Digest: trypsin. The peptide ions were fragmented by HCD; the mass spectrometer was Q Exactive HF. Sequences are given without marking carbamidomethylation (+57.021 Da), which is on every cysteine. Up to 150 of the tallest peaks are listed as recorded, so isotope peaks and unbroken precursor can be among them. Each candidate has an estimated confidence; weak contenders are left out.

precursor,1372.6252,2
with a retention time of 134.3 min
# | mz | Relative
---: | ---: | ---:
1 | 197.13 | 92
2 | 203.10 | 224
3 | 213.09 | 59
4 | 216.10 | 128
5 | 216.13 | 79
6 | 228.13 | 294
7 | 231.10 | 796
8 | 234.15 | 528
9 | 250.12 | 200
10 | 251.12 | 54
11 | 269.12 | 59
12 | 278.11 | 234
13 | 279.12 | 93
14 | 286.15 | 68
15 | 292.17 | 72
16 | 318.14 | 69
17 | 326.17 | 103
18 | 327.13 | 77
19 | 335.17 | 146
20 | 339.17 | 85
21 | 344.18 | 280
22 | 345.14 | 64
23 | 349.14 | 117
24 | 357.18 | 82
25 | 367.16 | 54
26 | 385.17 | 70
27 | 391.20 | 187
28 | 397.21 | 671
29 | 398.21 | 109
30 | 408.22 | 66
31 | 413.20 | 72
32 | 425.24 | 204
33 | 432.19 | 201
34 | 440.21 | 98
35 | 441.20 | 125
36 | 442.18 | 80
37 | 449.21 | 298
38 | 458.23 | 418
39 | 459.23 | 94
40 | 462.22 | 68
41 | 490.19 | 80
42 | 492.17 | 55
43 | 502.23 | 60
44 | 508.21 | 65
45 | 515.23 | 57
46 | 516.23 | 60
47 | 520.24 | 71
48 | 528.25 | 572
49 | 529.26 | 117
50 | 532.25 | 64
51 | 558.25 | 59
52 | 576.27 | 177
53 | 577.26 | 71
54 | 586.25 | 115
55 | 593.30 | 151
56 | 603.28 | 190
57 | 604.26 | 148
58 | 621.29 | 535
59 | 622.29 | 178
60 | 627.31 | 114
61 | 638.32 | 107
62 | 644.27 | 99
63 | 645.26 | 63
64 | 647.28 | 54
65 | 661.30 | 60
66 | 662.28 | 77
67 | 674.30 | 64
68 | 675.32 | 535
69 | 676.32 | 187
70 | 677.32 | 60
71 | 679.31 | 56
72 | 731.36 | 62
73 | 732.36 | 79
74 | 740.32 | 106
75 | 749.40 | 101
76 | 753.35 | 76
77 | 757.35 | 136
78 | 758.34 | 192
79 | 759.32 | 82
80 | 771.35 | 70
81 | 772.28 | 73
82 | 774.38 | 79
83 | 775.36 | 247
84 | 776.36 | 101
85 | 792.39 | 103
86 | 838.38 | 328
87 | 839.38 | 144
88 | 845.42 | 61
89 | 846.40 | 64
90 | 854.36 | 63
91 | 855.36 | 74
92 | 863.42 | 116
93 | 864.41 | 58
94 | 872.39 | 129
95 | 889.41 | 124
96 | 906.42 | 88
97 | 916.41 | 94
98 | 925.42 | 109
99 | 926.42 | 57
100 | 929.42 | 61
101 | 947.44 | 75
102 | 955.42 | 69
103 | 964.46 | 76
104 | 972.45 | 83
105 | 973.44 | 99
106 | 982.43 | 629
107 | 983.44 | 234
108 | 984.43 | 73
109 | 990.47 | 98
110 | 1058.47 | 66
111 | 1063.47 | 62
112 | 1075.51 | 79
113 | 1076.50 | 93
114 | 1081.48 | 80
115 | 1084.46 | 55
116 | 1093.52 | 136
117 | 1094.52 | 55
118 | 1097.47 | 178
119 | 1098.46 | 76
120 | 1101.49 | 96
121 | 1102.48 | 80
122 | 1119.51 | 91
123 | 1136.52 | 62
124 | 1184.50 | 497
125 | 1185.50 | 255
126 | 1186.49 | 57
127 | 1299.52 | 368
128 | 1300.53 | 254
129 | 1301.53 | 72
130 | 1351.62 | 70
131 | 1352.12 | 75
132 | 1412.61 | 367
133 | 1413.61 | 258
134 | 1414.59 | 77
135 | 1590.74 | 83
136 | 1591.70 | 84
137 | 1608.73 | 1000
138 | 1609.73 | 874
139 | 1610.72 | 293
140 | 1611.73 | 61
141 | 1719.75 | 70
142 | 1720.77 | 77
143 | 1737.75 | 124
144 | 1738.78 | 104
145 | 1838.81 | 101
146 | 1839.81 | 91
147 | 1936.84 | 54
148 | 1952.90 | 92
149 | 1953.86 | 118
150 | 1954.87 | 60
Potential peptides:
* TELNYK[+43.0058]NTEPVLDSDGSYFMYSK (confidence 90%)
Molecular formula: C121H178N28O43S; Monoisotopic mass: 2743.2323 Da; Precursor error: +1.3 ppm; Matched intensity: 70%; Backbone bonds with an ion: 18 of 22; Precursor neutral mass: 2743.236 Da; Order not shown by the fragments: T1-E2, T8-E9, P10-V11, S22-K23
Interpreted peaks:
y2: 234.15
y3: 397.21
y4: 528.25
y5: 675.32
y6: 838.38
y7: 925.42
y8: 982.43
y9: 1097.47
y10: 1184.50
y11: 1299.52
y12: 1412.61
y14: 1608.73
y16: 1838.81
b2: 231.10
b3: 344.18
b4: 458.23
b5: 621.29
b6: 792.39
b9: 1136.52
y2-H2O: 216.13
y14-NH3: 1591.70
y15-H2O: 1719.75
b2-H2O: 213.09
b3-H2O: 326.17
b4-H2O: 440.21
b4-NH3: 441.20
b5-H2O: 603.28
b5-NH3: 604.26
b6-H2O: 774.38
b6-NH3: 775.36
b7-NH3: 889.41
b9-NH3: 1119.51
a2: 203.10
a5: 593.30
internal PV: 197.13
internal NT: 216.10
internal LN: 228.13
internal NY-CO: 250.12
internal FM-CO: 251.12
internal NY: 278.11
internal FM: 279.12
internal K[+43.0058]N: 286.15
internal NTE-H2O: 327.13
internal YK[+43.0058]: 335.17
internal ELN-H2O: 339.17
internal NTE: 345.14
internal ELN: 357.18
internal LNY: 391.20
internal PVLD: 425.24
internal NYK[+43.0058]: 449.21
internal ELNY: 520.24
y3 13C: 398.21
b4 13C: 459.23
b5 13C: 622.29
y5 13C: 676.32
y5 13C2: 677.32
y6 13C: 839.38
y7 13C: 926.42
y8 13C: 983.44
y8 13C2: 984.43
y9 13C: 1098.46
y10 13C: 1185.50
y10 13C2: 1186.49
y11 13C: 1300.53
y11 13C2: 1301.53
y12 13C: 1413.61
y14 13C: 1609.73
y14 13C2: 1610.72
y14 13C3: 1611.73
y15-H2O 13C: 1720.77
y16 13C: 1839.81